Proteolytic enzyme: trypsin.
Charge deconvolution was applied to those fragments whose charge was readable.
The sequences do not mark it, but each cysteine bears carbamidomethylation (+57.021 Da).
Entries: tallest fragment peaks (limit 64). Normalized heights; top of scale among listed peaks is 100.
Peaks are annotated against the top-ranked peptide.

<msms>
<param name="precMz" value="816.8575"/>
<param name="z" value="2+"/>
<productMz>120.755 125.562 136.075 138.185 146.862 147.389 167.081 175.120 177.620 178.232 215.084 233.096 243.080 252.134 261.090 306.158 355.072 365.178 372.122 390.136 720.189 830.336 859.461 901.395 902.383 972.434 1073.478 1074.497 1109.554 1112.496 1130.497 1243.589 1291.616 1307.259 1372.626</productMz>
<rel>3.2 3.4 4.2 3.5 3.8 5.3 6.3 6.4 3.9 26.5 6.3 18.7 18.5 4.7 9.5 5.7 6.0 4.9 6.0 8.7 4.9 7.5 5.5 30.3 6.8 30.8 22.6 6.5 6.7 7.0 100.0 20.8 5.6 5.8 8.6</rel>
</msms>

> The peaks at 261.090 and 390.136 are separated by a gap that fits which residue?
Gap: 129.046 | Match: glutamate (E) | Residue mass: 129.043

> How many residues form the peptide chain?
14 residues in total.

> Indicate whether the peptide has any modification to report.
Nope.

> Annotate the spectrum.
175.120 = y1 +R; 306.158 = y2 +M; 901.395 = y7; 972.434 = y8 +A; 1073.478 = y9 +T; 1130.497 = y10 +G; 1243.589 = y11 +L; 1372.626 = y12 +E; 261.090 = b2 +EM; 390.136 = b3 +E; 1112.496 = y10-H2O; 243.080 = b2-H2O; 372.122 = b3-H2O; 233.096 = a2; 136.075 = Y immonium

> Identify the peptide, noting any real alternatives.
EMELGTAAETYMMR [confident]

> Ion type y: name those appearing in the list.
y1, y2, y7, y8, y9, y10, y11 and y12.

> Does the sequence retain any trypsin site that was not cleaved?
None.

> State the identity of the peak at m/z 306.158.
m/z 306.158 represents y2, namely the last 2 residues (MR), charge 1+.

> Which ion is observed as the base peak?
m/z 1130.497 is due to y10, that is, the last 10 residues (GTAAETYMMR), charge 1+.